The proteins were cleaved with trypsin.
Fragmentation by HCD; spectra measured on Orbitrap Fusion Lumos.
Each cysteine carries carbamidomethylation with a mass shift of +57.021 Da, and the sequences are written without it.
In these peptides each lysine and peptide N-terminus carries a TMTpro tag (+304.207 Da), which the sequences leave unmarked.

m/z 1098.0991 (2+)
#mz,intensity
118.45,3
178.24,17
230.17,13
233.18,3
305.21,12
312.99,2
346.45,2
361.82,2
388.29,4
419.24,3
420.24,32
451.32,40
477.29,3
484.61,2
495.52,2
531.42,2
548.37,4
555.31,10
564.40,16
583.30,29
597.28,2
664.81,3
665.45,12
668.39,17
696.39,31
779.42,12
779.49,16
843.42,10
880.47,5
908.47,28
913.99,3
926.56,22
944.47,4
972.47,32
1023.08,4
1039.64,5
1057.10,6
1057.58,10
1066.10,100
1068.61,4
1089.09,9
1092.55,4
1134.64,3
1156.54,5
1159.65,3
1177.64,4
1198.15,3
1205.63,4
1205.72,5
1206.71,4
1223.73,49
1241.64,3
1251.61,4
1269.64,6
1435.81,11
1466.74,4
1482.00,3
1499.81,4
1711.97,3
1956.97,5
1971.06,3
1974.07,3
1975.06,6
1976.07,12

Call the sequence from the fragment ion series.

The precursor at m/z 1098.0991 with charge 2+ has a neutral mass of 2194.184 Da.

y ions read from the C-terminal end; the starting point is water plus a proton (19.018):
y1 451.32: +432.30 = K(+304.21)
y2 564.40: +113.08 = L/I
y3 665.45: +101.05 = T
y4 779.49: +114.04 = N
y5 926.56: +147.07 = F
y6 1039.64: +113.08 = L/I
y8 1223.73: +184.09 = a gap that could be P + S
y10 1499.81: +276.08 = a gap that could be E + M(+15.99)
From: last y ion; to: whole peptide (MH+); difference: 695.38 = a gap of unknown composition

The b series is read from the N-terminus and starts from a proton (1.007):
b1 420.24: +419.23 = D with the terminal +304.21
b2 583.30: +163.06 = Y
b3 696.39: +113.09 = L/I
b4 843.42: +147.03 = M(+15.99)
b5 972.47: +129.05 = E
b7 1156.54: +184.07 = a gap that could be P + S
b8 1269.64: +113.10 = L/I

Sequence with mass gaps: DYLM(ox)E(184.07 Da)LFNTLK. Mass does not tell L from I, so L stands for either.

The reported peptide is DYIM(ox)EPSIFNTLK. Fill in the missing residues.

Gap 184.07 -> PS (184.085)
Calculated mass 2194.184 Da; observed 2194.184 Da.

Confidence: secure
Fragment matches:
305.21 tag ion
420.24 b1
451.32 y1
555.31 a2
564.40 y2
583.30 b2
665.45 y3
668.39 a3
696.39 b3
779.42 b4-CH4SO
779.49 y4
843.42 b4
908.47 b5-CH4SO
926.56 y5
944.47 a5
972.47 b5
1039.64 y6
1066.10 precursor-CH4SO++
1089.09 precursor-H2O++
1092.55 b7-CH4SO
1156.54 b7
1205.72 y8-H2O
1206.71 y8-NH3
1223.73 y8
1241.64 a8
1251.61 b8-H2O
1269.64 b8
1435.81 y10-CH4SO
1466.74 b10-CH4SO
1499.81 y10
1711.97 y12-CH4SO